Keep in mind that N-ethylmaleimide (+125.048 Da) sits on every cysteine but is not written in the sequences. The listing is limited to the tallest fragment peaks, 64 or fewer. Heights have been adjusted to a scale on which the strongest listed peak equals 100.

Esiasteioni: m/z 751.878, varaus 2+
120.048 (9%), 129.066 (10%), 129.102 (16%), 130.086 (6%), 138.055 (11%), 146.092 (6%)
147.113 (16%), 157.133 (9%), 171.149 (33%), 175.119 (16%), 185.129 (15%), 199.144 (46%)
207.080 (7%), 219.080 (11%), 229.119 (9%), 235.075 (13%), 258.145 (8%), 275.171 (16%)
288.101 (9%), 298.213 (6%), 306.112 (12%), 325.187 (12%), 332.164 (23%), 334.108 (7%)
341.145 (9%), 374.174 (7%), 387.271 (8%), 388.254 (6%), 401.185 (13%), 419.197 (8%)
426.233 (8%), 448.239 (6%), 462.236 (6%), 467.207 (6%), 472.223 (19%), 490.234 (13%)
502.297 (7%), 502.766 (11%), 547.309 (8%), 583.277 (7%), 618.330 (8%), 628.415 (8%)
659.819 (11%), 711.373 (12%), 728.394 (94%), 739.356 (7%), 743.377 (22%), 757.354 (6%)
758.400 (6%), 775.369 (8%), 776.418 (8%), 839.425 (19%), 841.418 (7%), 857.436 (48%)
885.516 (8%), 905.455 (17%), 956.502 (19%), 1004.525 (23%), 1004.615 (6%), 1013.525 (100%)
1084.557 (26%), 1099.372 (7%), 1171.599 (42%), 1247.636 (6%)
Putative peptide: LAM[+15.9949]SAGVEPENIQK - firm, 99%
Chemical formula: C63H107N17O23S | Monoisotopic mass: 1501.7446 Da | From protein: Muscle-specific protein 300 kDa (Msp300, M9MRD1) | Position in protein: 11689-11702 | Species: Drosophila melanogaster | Observed mass: 1501.741 Da
Ion assignments:
120.048 (9%) <?>, 129.066 (10%) <internal AG>, 129.102 (16%) <y1-H2O>, 130.086 (6%) <y1-NH3>, 138.055 (11%) <?>, 146.092 (6%) <?>
147.113 (16%) <y1>, 157.133 (9%) <a2>, 171.149 (33%) <?>, 175.119 (16%) <?>, 185.129 (15%) <b2>, 199.144 (46%) <?>
207.080 (7%) <internal M[+15.9949]S-CO>, 219.080 (11%) <internal AM[+15.9949]>, 229.119 (9%) <internal VE>, 235.075 (13%) <internal M[+15.9949]S>, 258.145 (8%) <y2-NH3>, 275.171 (16%) <y2>
288.101 (9%) <internal AM[+15.9949]S-H2O>, 298.213 (6%) <?>, 306.112 (12%) <internal AM[+15.9949]S>, 325.187 (12%) <?>, 332.164 (23%) <b3>, 334.108 (7%) <?>
341.145 (9%) <internal PEN>, 374.174 (7%) <?>, 387.271 (8%) <?>, 388.254 (6%) <y3>, 401.185 (13%) <b4-H2O>, 419.197 (8%) <b4>
426.233 (8%) <b5-CH4SO>, 448.239 (6%) <?>, 462.236 (6%) <a5>, 467.207 (6%) <?>, 472.223 (19%) <b5-H2O>, 490.234 (13%) <b5>
502.297 (7%) <y4>, 502.766 (11%) <?>, 547.309 (8%) <?>, 583.277 (7%) <?>, 618.330 (8%) <?>, 628.415 (8%) <?>
659.819 (11%) <y12++>, 711.373 (12%) <y6-NH3>, 728.394 (94%) <y6>, 739.356 (7%) <?>, 743.377 (22%) <?>, 757.354 (6%) <b8-H2O>
758.400 (6%) <?>, 775.369 (8%) <b8>, 776.418 (8%) <?>, 839.425 (19%) <y7-H2O>, 841.418 (7%) <?>, 857.436 (48%) <y7>
885.516 (8%) <?>, 905.455 (17%) <?>, 956.502 (19%) <y8>, 1004.525 (23%) <?>, 1004.615 (6%) <?>, 1013.525 (100%) <y9>
1084.557 (26%) <y10>, 1099.372 (7%) <?>, 1171.599 (42%) <y11>, 1247.636 (6%) <?>

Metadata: Derived from Drosophila melanogaster. Experimental condition: strain: S2R+; material: cells; genotype: control knockdown (lacZ dsRNA). The protease here was trypsin. Fragmentation was carried out by HCD, with Q Exactive Plus as the instrument.